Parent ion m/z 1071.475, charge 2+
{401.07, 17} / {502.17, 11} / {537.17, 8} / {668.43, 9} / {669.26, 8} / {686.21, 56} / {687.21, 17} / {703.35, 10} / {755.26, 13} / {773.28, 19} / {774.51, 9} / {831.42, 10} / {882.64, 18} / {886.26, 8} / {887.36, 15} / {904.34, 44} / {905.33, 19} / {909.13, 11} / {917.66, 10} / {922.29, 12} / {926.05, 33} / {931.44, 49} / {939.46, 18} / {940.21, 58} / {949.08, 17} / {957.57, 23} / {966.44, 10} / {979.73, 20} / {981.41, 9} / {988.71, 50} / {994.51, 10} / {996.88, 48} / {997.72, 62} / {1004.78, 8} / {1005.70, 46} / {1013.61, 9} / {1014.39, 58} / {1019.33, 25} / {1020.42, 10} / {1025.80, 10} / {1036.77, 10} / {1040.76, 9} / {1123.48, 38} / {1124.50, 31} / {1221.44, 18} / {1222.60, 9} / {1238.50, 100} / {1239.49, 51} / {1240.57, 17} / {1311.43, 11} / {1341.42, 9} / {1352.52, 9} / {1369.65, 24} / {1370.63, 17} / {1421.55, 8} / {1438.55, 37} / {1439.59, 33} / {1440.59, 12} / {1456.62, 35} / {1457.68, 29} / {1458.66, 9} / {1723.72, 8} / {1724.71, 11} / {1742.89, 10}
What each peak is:
b10: 1238.50
y17++: 1014.39
y6: 686.21
b10 isotope: 1239.49
b17++: 996.88
y8: 904.34
b9: 1123.48
b12-H2O: 1438.55
b12: 1456.62
y12: 1439.59
b9 isotope: 1124.50
b12 isotope: 1457.68
y9: 1019.33
b11: 1369.65
y16++: 957.57
y7: 773.28
y8 isotope: 905.33
b10-NH3: 1221.44
y6 isotope: 687.21
y3: 401.07
b11 isotope: 1370.63
y8-NH3: 887.36
y7-H2O: 755.26
y12 isotope: 1440.59
b15-NH3: 1724.71
y11: 1311.43
y4: 502.17
y9 isotope: 1020.42
b8: 994.51
a8: 966.44
b7: 831.42
b6: 703.35
b10-NH3 isotope: 1222.60
b11-NH3: 1352.52
y12-H2O: 1421.55
y8-H2O: 886.26
b15-H2O: 1723.72
Proposed peptide: DIFNGRKYEDMSPSTHNM
Estimated confidence: 0.99
Modified residues: none
Elemental formula: C90H136N26O31S2
Explained intensity: 63%
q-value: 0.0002
Residues whose order the peaks leave open: F3-R6, P13-S14, H16-N17

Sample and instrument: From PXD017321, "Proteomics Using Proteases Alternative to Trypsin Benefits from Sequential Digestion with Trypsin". The sample was sourced from Schizosaccharomyces pombe OY26. Sample details: strain: oy26; material: whole cell lysate; extract: in-gel digest with AspN. Digestion of the proteins employed Asp-N. Instrument: LTQ Orbitrap Elite (fragmentation by CID). Fragments were measured at unit resolution, so match them within 0.5 m/z.